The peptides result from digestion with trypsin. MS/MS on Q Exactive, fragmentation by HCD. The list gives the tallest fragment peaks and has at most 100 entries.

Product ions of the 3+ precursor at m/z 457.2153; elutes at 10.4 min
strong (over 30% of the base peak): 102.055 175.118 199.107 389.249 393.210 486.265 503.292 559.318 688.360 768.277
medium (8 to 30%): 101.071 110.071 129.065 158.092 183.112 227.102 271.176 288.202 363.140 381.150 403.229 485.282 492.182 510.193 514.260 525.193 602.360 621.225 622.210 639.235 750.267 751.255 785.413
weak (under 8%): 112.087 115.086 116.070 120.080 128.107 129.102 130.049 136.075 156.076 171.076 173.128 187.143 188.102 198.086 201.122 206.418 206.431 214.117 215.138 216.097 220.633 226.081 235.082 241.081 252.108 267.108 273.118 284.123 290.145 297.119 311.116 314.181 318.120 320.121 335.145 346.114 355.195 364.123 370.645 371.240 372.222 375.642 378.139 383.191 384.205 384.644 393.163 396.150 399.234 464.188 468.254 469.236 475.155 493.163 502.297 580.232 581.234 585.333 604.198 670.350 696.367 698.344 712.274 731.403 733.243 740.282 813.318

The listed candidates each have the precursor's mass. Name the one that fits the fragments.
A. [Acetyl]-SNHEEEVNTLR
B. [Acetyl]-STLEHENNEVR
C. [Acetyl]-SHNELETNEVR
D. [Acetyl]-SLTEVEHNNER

Chosen: A ([Acetyl]-SNHEEEVNTLR).

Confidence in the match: high
Annotation: 102.055 -> a1, 110.071 -> imm(H), 112.087 -> imm(R-NH3), 130.049 -> b1, 158.092 -> y1-NH3, 175.118 -> y1, 187.143 -> TL-CO internal, 214.117 -> VN internal, 215.138 -> TL internal, 216.097 -> a2, 226.081 -> b2-H2O, 252.108 -> NH internal, 267.108 -> HE internal, 271.176 -> y2-NH3, 288.202 -> y2, 311.116 -> b5-H2O++, 320.121 -> b5++, 363.140 -> b3-H2O, 364.123 -> b3-NH3, 371.240 -> y3-H2O, 372.222 -> y3-NH3, 378.139 -> HEE-H2O internal, 381.150 -> b3, 384.644 -> b6++, 389.249 -> y3, 396.150 -> HEE internal, 485.282 -> y4-H2O, 486.265 -> y4-NH3, 492.182 -> b4-H2O, 493.163 -> b4-NH3, 503.292 -> y4, 510.193 -> b4, 525.193 -> HEEE internal, 585.333 -> y5-NH3, 602.360 -> y5, 621.225 -> b5-H2O, 622.210 -> b5-NH3, 639.235 -> b5, 731.403 -> y6, 740.282 -> a6, 750.267 -> b6-H2O, 751.255 -> b6-NH3, 768.277 -> b6